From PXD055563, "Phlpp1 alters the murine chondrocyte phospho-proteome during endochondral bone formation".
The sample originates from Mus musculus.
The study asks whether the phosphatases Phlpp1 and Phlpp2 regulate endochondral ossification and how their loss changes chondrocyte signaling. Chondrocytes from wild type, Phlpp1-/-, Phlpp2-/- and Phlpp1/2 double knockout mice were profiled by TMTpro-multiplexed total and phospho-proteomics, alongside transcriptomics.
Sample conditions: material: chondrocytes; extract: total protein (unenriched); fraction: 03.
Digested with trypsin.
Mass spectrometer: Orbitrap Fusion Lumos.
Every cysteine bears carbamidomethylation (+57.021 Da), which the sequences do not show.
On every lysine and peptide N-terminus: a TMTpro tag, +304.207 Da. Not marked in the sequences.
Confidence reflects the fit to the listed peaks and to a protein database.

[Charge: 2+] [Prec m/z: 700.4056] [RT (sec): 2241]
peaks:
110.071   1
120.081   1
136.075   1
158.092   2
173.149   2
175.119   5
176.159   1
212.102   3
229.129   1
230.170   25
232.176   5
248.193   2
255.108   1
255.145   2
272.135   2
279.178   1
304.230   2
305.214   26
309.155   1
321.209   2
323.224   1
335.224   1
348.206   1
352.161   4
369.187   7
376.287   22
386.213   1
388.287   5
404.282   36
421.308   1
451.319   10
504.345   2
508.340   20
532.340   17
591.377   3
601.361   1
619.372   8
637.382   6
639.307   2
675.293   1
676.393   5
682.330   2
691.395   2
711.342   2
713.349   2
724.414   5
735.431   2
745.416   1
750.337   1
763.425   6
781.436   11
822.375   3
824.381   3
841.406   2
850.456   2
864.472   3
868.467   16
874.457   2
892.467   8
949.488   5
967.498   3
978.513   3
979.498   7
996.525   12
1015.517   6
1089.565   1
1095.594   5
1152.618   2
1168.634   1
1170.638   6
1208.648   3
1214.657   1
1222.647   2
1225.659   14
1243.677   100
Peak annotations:
451.319 y1
508.340 y2
637.382 y3
724.414 y4
781.436 y5
868.467 y6
996.525 y7
404.282 b1
532.340 b2
619.372 b3
676.393 b4
763.425 b5
892.467 b6
949.488 b7
850.456 y6-H2O
978.513 y7-H2O
979.498 y7-NH3
601.361 b3-H2O
745.416 b5-H2O
874.457 b6-H2O
376.287 a1
504.345 a2
591.377 a3
735.431 a5
864.472 a6
691.395 parent-H2O++
305.214 intact tag
Top candidate: VQSGSEGK
Posterior probability: 0.99
Modifications: only the fixed ones | Formula: C47[13C]14H104N12[15N]4O20 | Mass error: +0.2 ppm | Share of listed intensity explained: 50% | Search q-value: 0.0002 | Species: Mus musculus | Precursor neutral mass: 1398.797 Da